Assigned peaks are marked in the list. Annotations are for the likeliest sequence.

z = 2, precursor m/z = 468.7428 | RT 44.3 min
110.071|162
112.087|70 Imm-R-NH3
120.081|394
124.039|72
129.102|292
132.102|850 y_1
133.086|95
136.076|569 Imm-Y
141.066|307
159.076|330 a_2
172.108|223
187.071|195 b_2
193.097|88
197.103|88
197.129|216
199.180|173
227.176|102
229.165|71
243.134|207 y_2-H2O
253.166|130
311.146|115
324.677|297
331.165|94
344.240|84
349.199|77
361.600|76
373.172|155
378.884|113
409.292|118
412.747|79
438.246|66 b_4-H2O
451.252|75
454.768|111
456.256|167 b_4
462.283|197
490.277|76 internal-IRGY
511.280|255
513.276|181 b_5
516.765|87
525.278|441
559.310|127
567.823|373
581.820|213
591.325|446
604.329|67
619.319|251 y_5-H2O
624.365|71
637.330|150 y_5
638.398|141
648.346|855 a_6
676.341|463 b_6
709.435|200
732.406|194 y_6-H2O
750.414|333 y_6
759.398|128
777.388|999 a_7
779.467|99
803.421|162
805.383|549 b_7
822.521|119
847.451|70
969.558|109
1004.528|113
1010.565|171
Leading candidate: GEIRGYEL (0.99)
Calculated monoisotopic mass: 935.4712 Da | Precursor mass error: -0.2 ppm | Share of listed intensity explained: 47% | Order not fixed by the main ion series: G1-E2

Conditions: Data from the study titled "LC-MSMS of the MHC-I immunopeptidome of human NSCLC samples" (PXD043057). In terms of species, the sample is from Homo sapiens. Conditions of this sample: material: lung tumor tissue; clinical group: non-small cell lung carcinoma; extract: MHC class I immunoprecipitation (W6/32), eluted peptides. Protease digestion: not performed. The data come from orbitrap.